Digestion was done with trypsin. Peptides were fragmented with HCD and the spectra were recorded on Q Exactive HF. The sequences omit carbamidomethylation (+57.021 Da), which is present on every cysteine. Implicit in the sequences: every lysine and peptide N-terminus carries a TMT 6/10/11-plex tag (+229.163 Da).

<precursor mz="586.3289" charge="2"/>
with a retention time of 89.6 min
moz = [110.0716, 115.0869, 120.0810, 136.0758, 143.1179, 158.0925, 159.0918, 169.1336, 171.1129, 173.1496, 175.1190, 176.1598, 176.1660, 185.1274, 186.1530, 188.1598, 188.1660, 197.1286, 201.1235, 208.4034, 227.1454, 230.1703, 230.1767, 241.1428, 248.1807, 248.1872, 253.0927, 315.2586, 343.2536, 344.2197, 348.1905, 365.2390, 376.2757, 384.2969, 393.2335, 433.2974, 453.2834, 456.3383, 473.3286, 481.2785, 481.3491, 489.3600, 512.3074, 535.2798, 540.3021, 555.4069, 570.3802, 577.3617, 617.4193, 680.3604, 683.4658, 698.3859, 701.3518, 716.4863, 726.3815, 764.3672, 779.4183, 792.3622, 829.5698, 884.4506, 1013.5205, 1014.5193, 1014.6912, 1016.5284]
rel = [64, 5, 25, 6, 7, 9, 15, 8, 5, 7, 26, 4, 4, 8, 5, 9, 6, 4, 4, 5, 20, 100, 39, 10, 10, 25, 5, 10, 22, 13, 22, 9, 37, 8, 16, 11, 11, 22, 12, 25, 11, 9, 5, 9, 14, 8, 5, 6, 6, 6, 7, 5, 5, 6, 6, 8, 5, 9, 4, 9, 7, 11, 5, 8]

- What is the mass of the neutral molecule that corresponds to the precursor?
  First m/z − 1.00728, then × 2: 1170.643 Da.

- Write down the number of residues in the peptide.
  Peptide length = 7 residues.

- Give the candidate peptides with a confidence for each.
    YFWTGLR 0.98

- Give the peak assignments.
  120.0810 = immonium F, 136.0758 = immonium Y, 158.0925 = y1-NH3, 159.0918 = immonium W, 175.1190 = y1, 230.1703 = whole tag, 365.2390 = a1, 393.2335 = b1, 512.3074 = a2, 540.3021 = b2, 698.3859 = a3, 726.3815 = b3, 779.4183 = y6, 884.4506 = b5

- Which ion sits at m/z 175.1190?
  That's y1 at m/z 175.1190, in other words the last residue (R), charge 1+.